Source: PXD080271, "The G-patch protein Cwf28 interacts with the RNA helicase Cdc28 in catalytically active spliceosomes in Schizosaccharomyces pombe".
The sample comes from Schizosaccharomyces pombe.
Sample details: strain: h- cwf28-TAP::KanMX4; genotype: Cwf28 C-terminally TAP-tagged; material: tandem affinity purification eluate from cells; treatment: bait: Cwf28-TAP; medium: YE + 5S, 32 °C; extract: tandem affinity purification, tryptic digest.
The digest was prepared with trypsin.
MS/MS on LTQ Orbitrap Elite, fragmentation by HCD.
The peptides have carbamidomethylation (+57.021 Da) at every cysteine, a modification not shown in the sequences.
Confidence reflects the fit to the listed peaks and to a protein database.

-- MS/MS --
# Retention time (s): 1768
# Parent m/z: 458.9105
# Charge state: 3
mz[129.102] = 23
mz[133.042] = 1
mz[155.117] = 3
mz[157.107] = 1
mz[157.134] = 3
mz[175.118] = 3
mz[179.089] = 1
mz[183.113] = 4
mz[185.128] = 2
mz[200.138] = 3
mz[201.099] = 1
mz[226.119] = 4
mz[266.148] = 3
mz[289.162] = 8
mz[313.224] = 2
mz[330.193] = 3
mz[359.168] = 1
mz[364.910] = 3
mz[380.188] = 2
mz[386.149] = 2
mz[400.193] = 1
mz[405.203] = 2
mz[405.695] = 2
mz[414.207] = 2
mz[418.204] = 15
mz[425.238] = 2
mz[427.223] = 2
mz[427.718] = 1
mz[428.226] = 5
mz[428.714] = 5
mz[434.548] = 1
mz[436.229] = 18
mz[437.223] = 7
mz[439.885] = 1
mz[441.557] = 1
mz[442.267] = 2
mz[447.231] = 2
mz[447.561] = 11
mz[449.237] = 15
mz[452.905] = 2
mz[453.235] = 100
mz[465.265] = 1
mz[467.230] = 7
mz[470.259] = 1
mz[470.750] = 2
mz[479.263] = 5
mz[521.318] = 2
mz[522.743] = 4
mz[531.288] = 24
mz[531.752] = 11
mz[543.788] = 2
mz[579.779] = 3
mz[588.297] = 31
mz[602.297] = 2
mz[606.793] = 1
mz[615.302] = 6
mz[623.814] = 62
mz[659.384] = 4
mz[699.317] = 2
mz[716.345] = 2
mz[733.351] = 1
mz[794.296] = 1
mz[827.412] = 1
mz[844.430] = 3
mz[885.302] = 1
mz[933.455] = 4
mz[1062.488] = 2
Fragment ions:
mz,ion
175.12,y1+ +R
289.16,y2+ +N
418.20,y3+ +E
531.29,y4+ +L
266.15,y4++
659.38,y5+ +K
330.19,y5++
933.46,y7+ +CN
467.23,y7++
1062.49,y8+ +E
531.75,y8++
588.30,y9++ +L
623.81,y10++ +A
200.14,b2+ +KA
313.22,b3+ +L
442.27,b4+ +E
602.30,b5+ +C
716.35,b6+ +N
844.43,b7+ +K
479.26,b8++ +L
543.79,b9++ +E
157.11,y1-H2O+
400.19,y3-H2O+
522.74,y8-H2O++
579.78,y9-NH3++
615.30,y10-NH3++
183.11,b2-NH3+
425.24,b4-NH3+
699.32,b6-NH3+
827.41,b7-NH3+
414.21,b7-NH3++
470.26,b8-H2O++
470.75,b8-NH3++
452.91,precursor-H2O+++
453.24,precursor-NH3+++
157.13,internal AL-CO
185.13,internal AL
133.04,immonium C(cam)
Best match: KALECNKLENR
Estimated confidence: 99%
Modifications: only the fixed ones; Elemental formula: C56H99N19O19S; Error: +0.8 ppm; Matched intensity: 73%; Bonds covered: 10 of 10; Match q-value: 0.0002; Protein: Pre-mRNA-splicing factor cdc5 (cdc5, P39964); Location: 668-678; Protein's organism: Schizosaccharomyces pombe; Measured neutral mass: 1373.710 Da